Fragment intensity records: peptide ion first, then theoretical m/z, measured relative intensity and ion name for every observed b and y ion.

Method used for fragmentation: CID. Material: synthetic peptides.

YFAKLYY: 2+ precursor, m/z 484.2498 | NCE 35
(182.0812 13) = y1
(311.1390 29) = b2
(312.1812 4) = b5^2
(329.1840 1) = y5^2
(345.1445 4) = y2
(382.1761 5) = b3
(393.7129 3) = b6^2
(402.7182 2) = y6^2
(458.2286 1) = y3
(510.2711 1) = b4
(586.3235 7) = y4
(623.3552 4) = b5
(657.3607 100) = y5
(786.4185 26) = b6
(804.4291 9) = y6

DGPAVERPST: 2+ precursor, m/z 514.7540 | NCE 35
(270.1085 6) = b3
(295.1506 3) = y5^2
(304.1503 15) = y3
(341.1456 12) = b4
(428.7298 42) = y8^2
(440.2140 57) = b5
(455.2249 10) = b9^2
(457.2405 8) = y9^2
(460.2514 17) = y4
(569.2566 9) = b6
(589.2940 100) = y5
(688.3624 29) = y6
(725.3577 20) = b7
(759.3995 6) = y7
(909.4424 2) = b9

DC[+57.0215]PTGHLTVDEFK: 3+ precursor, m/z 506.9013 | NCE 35
(276.0649 11) = b2
(294.1812 2) = y2
(494.7585 4) = y8^2
(523.2693 1) = y9^2
(573.7931 1) = y10^2
(613.2614 6) = b11^2
(622.3195 100) = y11^2

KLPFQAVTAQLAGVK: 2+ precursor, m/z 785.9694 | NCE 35
(242.1863 3) = b2
(246.1812 2) = y2
(303.2027 8) = y3
(339.2391 1) = b3
(374.2398 10) = y4
(443.2633 2) = b8^2
(478.7818 1) = b9^2
(486.3075 5) = b4
(487.3239 8) = y5
(542.8111 3) = b10^2
(543.3193 18) = y11^2
(599.3531 7) = b11^2
(614.3661 4) = b5
(615.3824 13) = y6
(616.8535 4) = y12^2
(634.8717 1) = b12^2
(663.3824 4) = b13^2
(665.3799 100) = y13^2
(685.4032 6) = b6
(686.4196 23) = y7
(712.9166 5) = b14^2
(721.9219 64) = y14^2
(787.4672 5) = y8
(885.5193 4) = b8
(886.5356 36) = y9
(956.5564 7) = b9
(957.5728 46) = y10
(1084.6150 8) = b10
(1085.6313 33) = y11
(1197.6990 8) = b11
(1232.6997 7) = y12
(1268.7361 5) = b12
(1325.7576 3) = b13
(1329.7526 55) = y13
(1424.8260 8) = b14
(1442.8365 4) = y14

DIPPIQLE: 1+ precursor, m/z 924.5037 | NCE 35
(664.3665 8) = b6
(696.3926 100) = y6
(777.4505 15) = b7
(809.4767 1) = y7

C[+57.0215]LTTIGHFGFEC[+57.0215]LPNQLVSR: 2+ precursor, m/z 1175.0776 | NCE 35
(361.2194 2) = y3
(375.1697 2) = b3
(474.3035 5) = y4
(476.2173 1) = b4
(602.3621 3) = y5
(716.4050 6) = y6
(783.3818 19) = b7
(813.4577 97) = y7
(817.3787 1) = b14^2
(852.4197 22) = y14^2
(880.9305 28) = y15^2
(926.5418 24) = y8
(930.4502 31) = b8
(937.4725 20) = y16^2
(938.4294 3) = b16^2
(987.4717 23) = b9
(994.9715 2) = b17^2
(1038.5201 29) = y18^2
(1044.5057 3) = b18^2
(1086.5724 48) = y9
(1088.0217 21) = b19^2
(1095.0623 5) = y19^2
(1134.5400 20) = b10
(1215.6150 28) = y10
(1263.5826 23) = b11
(1362.6835 22) = y11
(1419.7050 100) = y12
(1423.6133 9) = b12
(1536.6974 38) = b13
(1566.7733 76) = y13
(1633.7501 1) = b14
(1703.8323 18) = y14
(1747.7931 2) = b15
(1760.8538 59) = y15
(1873.9377 5) = y16
(1875.8517 5) = b16
(1974.9855 3) = y17
(1988.9357 5) = b17

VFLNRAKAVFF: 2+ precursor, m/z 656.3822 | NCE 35
(247.1441 16) = b2
(313.1547 33) = y2
(315.6897 1) = b5^2
(360.2282 2) = b3
(412.2231 1) = y3
(415.2558 3) = b7^2
(450.7743 14) = b8^2
(474.2711 2) = b4
(483.2602 2) = y4
(500.3085 18) = b9^2
(533.3138 11) = y9^2
(573.8428 100) = b10^2
(606.8480 10) = y10^2
(611.3552 5) = y5
(630.3722 9) = b5
(682.3923 2) = y6
(701.4093 12) = b6
(829.5043 31) = b7
(838.4934 1) = y7
(900.5414 48) = b8
(952.5363 4) = y8
(999.6098 44) = b9
(1065.6204 6) = y9
(1146.6782 3) = b10

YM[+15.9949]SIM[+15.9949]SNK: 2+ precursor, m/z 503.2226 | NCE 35
(261.1557 2) = y2
(311.1060 17) = b2
(348.1878 8) = y3
(398.1380 4) = b3
(421.6910 3) = y7^2
(495.2232 37) = y4
(608.3073 7) = y5
(658.2575 4) = b5
(695.3392 100) = y6
(745.2896 1) = b6
(842.3746 7) = y7
(859.3325 2) = b7

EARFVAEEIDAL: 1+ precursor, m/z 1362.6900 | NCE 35
(674.3621 2) = b6
(803.4046 8) = b7
(932.4472 12) = b8
(1045.5312 3) = b9
(1160.5582 100) = b10
(1162.6102 4) = y10
(1231.5953 9) = b11
(1233.6473 22) = y11

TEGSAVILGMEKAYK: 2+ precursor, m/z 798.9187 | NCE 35
(231.0975 1) = b2
(288.1190 3) = b3
(310.1761 8) = y2
(375.1510 2) = b4
(381.2133 11) = y3
(446.1881 5) = b5
(509.3082 23) = y4
(526.7941 3) = y9^2
(545.2566 11) = b6
(576.3283 5) = y10^2
(608.8157 2) = b12^2
(611.8469 9) = y11^2
(638.3508 12) = y5
(644.3343 3) = b13^2
(655.3629 9) = y12^2
(658.3406 12) = b7
(683.8736 69) = y13^2
(725.8660 4) = b14^2
(748.3949 5) = y14^2
(769.3913 17) = y6
(771.4247 18) = b8
(826.4128 100) = y7
(828.4462 12) = b9
(939.4968 76) = y8
(959.4866 4) = b10
(1052.5809 88) = y9
(1088.5293 7) = b11
(1151.6493 31) = y10
(1216.6241 7) = b12
(1222.6864 11) = y11
(1287.6613 13) = b13
(1309.7184 3) = y12
(1366.7399 11) = y13
(1450.7246 23) = b14

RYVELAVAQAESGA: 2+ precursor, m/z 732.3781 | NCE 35
(234.1084 4) = y3
(320.1717 1) = b2
(363.1510 7) = y4
(416.2398 7) = b7^2
(419.2401 2) = b3
(434.1881 13) = y5
(451.7584 6) = b8^2
(515.7877 9) = b9^2
(548.2827 7) = b4
(551.3062 19) = b10^2
(562.2467 41) = y6
(615.8275 38) = b11^2
(633.2839 49) = y7
(659.3435 33) = b12^2
(661.3668 40) = b5
(687.8542 100) = b13^2
(803.3893 29) = y9
(831.4723 79) = b7
(902.5094 78) = b8
(916.4734 5) = y10
(1030.5680 35) = b9
(1045.5160 5) = y11
(1101.6051 26) = b10
(1144.5845 2) = y12
(1230.6477 19) = b11